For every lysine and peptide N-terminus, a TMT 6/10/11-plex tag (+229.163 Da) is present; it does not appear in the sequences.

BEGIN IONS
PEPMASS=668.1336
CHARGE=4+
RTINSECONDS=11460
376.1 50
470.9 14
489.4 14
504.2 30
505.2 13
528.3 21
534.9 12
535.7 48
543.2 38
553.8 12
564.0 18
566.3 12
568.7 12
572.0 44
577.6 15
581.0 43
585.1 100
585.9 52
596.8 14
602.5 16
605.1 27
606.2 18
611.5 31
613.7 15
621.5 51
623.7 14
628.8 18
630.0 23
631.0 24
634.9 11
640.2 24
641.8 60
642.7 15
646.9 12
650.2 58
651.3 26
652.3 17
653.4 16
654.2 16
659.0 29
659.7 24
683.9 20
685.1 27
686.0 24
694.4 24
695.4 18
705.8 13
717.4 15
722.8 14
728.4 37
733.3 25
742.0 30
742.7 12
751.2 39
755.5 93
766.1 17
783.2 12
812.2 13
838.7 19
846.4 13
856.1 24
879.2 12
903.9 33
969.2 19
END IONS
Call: PTAAELEEVLQVNSLIQTQK
Confidence: firm
Runners-up: nothing close
Formula: C112[13C]8H203N27[15N]2O38; Calculated monoisotopic mass: 2668.5053 Da; Mass error: +0.0 ppm; Matched intensity: 27%; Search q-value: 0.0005; Source protein: Extended synaptotagmin-1 (ESYT1, Q9BSJ8); Taxon: Homo sapiens
Peak labels: 376.1 [y1+], 504.2 [y2+], 505.2 [y2+ isotope], 581.0 [y8++], 641.8 [b10++], 694.4 [y10++], 705.8 [b11++], 733.3 [y4+], 751.2 [y11++], 755.5 [b12++], 846.4 [y5+], 856.1 [b14++ or y13-H2O++], 969.2 [b16++]

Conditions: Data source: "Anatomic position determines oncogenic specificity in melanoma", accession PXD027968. Sample source (organism): Homo sapiens. The sample: strain: WM3918; material: melanoma cells; genotype: CRKL overexpression; extract: anti-V5 immunoprecipitation; multiplexed groups: V5-tagged CRKL bait (6 replicates) and untagged CRKL control (5 replicates). Protein cleavage by trypsin. Acquisition: CID on Orbitrap Fusion Lumos. Fragment masses are of low resolution, good to about 0.5 m/z.